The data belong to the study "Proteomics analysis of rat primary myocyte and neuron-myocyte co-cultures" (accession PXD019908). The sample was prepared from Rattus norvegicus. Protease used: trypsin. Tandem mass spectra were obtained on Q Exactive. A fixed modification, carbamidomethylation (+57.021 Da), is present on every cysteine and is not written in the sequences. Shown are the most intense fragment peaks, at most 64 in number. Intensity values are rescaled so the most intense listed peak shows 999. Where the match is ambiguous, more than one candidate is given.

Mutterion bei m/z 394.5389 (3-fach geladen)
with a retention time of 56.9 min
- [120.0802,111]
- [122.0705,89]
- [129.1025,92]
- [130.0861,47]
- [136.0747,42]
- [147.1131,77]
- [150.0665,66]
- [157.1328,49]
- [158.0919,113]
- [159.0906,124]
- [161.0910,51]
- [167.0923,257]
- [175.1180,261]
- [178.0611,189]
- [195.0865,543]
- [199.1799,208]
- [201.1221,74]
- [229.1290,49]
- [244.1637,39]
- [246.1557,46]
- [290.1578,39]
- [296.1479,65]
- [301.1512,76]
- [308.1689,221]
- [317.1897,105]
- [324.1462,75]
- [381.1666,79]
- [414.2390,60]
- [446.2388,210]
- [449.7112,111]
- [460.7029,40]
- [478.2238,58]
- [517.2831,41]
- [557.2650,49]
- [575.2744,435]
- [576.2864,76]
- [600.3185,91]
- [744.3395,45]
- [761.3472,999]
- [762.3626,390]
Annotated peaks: 175.1180: y(1) +R; 246.1557: y(2) +A; 317.1897: y(3) +A; 446.2388: y(4) +E; 575.2744: y(5) +E; 761.3472: y(6) +W; 449.7112: y(7)++ +H; 478.2238: y(8)++ +G; 158.0919: y(1)-NH3; 229.1290: y(2)-NH3; 557.2650: y(5)-H2O; 744.3395: y(6)-NH3; 199.1799: a(2); 167.0923: internal GH-CO; 195.0865: internal GH; 296.1479: internal HW-CO; 308.1689: internal LGH; 324.1462: internal HW; 381.1666: internal GHW; 159.0906: W immonium
Candidates:
1) LLGHWEEAAR (99%)
Modifications: none | Chemical formula: C53H80N16O15 | Theoretical neutral mass: 1180.5989 Da | Bond coverage: 8 of 9 | Protein: Hsc70-interacting protein (St13, P50503) | Residues: 193-202 | Measured neutral mass: 1180.595 Da